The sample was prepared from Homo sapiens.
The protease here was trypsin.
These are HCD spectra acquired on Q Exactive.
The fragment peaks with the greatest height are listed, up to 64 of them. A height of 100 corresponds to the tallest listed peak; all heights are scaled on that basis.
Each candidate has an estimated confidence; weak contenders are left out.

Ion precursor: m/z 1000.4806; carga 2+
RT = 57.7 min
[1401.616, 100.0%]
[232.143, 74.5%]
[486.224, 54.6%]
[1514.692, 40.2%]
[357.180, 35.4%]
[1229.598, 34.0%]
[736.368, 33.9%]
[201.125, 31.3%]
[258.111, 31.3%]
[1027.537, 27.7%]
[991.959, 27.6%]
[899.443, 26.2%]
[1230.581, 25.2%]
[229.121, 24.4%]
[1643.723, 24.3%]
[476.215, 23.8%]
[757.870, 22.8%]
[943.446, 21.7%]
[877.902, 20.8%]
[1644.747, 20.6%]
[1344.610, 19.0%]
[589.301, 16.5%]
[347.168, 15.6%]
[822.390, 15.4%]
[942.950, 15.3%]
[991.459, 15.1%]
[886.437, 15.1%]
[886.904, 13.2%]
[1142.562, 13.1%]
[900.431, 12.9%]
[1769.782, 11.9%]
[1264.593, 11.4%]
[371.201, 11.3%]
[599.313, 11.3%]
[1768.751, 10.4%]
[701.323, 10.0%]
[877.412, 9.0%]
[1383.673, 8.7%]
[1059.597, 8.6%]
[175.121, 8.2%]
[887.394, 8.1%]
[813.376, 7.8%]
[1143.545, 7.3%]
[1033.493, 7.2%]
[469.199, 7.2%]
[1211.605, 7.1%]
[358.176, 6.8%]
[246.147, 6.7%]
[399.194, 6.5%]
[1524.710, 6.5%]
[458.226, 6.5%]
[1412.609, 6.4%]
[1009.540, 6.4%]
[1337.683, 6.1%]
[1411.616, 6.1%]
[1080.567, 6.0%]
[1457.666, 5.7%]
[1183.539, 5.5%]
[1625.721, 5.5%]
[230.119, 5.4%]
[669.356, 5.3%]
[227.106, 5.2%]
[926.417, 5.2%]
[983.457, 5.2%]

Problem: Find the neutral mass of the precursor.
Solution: The neutral mass is 1998.947 Da, from (m/z − 1.00728) × 2.

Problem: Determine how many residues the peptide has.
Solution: Peptide length = 17 residues.

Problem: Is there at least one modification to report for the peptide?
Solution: No modifications to list.

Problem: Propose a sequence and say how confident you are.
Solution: DLQELGDSDKYFIEDGR [confident, 99%]

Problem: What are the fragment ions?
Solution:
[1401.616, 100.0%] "y12"
[232.143, 74.5%] "y2"
[486.224, 54.6%] "b4"
[1514.692, 40.2%] "y13"
[357.180, 35.4%] "b3"
[1229.598, 34.0%] "y10"
[736.368, 33.9%] "y6"
[201.125, 31.3%] "a2"
[258.111, 31.3%] "internal-QE"
[1027.537, 27.7%] "y8"
[991.959, 27.6%] "precursor-NH3(2+)"
[899.443, 26.2%] "y7"
[1230.581, 25.2%] "?"
[229.121, 24.4%] "b2"
[1643.723, 24.3%] "?"
[476.215, 23.8%] "y4"
[757.870, 22.8%] "y13(2+)"
[943.446, 21.7%] "y16(2+) M+1"
[877.902, 20.8%] "y15-NH3(2+)"
[1644.747, 20.6%] "?"
[1344.610, 19.0%] "y11"
[589.301, 16.5%] "y5"
[347.168, 15.6%] "y3"
[822.390, 15.4%] "y14(2+)"
[942.950, 15.3%] "y16(2+)"
[991.459, 15.1%] "precursor-H2O(2+)"
[886.437, 15.1%] "?"
[886.904, 13.2%] "?"
[1142.562, 13.1%] "y9"
[900.431, 12.9%] "?"
[1769.782, 11.9%] "?"
[1264.593, 11.4%] "b11"
[371.201, 11.3%] "?"
[599.313, 11.3%] "b5"
[1768.751, 10.4%] "?"
[701.323, 10.0%] "y12(2+)"
[877.412, 9.0%] "y15-H2O(2+)"
[1383.673, 8.7%] "?"
[1059.597, 8.6%] "?"
[175.121, 8.2%] "y1"
[887.394, 8.1%] "?"
[813.376, 7.8%] "y14-H2O(2+)"
[1143.545, 7.3%] "?"
[1033.493, 7.2%] "?"
[469.199, 7.2%] "b4-NH3"
[1211.605, 7.1%] "y10-H2O"
[358.176, 6.8%] "?"
[246.147, 6.7%] "?"
[399.194, 6.5%] "?"
[1524.710, 6.5%] "b13"
[458.226, 6.5%] "a4"
[1412.609, 6.4%] "b12 M+1"
[1009.540, 6.4%] "y8-H2O"
[1337.683, 6.1%] "?"
[1411.616, 6.1%] "b12"
[1080.567, 6.0%] "?"
[1457.666, 5.7%] "?"
[1183.539, 5.5%] "?"
[1625.721, 5.5%] "y14-H2O"
[230.119, 5.4%] "?"
[669.356, 5.3%] "?"
[227.106, 5.2%] "?"
[926.417, 5.2%] "?"
[983.457, 5.2%] "?"

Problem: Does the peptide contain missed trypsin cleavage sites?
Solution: The enzyme failed to cut after K10, giving a count of 1.

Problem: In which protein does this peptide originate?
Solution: Neural cell adhesion molecule L1 (L1CAM, P32004), residues 559 to 575.

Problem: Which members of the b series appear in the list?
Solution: b2, b3, b4, b5, b11, b12 and b13.

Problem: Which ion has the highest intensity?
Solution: You are looking at y12 at m/z 1401.616, which corresponds to the last 12 residues (GDSDKYFIEDGR), charge 1+.